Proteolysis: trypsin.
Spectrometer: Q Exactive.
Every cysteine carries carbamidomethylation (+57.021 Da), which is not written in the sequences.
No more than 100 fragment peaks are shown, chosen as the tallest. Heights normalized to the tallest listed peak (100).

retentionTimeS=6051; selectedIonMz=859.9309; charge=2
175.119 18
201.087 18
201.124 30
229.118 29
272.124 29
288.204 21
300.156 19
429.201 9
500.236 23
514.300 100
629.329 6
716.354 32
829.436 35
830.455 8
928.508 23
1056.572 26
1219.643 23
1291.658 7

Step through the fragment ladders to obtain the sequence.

With m/z 859.9309 and charge 2+, the precursor has a neutral mass of 1717.847 Da.

y series | from C-terminus | start H2O + H+ (19.018):
y1 175.119: +156.101 = R
y2 288.204: +113.085 = L/I
y4 514.300: +226.096 = a gap, perhaps E + P
y5 629.329: +115.029 = D
y6 716.354: +87.025 = S
y7 829.436: +113.082 = L/I
y8 928.508: +99.072 = V
y9 1056.572: +128.064 = Q
y10 1219.643: +163.071 = Y
From the final y ion to the full peptide (MH+): 499.21 = a stretch that the mass alone does not identify

b fragments, read from the N-terminus, starting with one proton (1.007):
b2 229.118: +228.111 = a gap, perhaps D + L/I, or E + V, or M + P
b3 300.156: +71.038 = A
b4 429.201: +129.045 = E
b5 500.236: +71.035 = A

From these steps alone: <gap 228.111>AEAYQVLSD<gap 226.096>LR. Any L could be I.

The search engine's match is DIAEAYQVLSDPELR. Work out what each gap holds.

The gap of 228.111 is DI, calculated 228.111.
The gap of 226.096 is PE, calculated 226.095.
Total: 1717.852 Da calculated, 1717.847 Da from the precursor.

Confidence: 99%
Ion assignments:
y4 514.300
y7 829.436
y6 716.354
a2 201.124
b2 229.118
internal AEA 272.124
y9 1056.572
b5 500.236
y8 928.508
y10 1219.643
y2 288.204
b3 300.156
y1 175.119
internal AE 201.087
b4 429.201
y5 629.329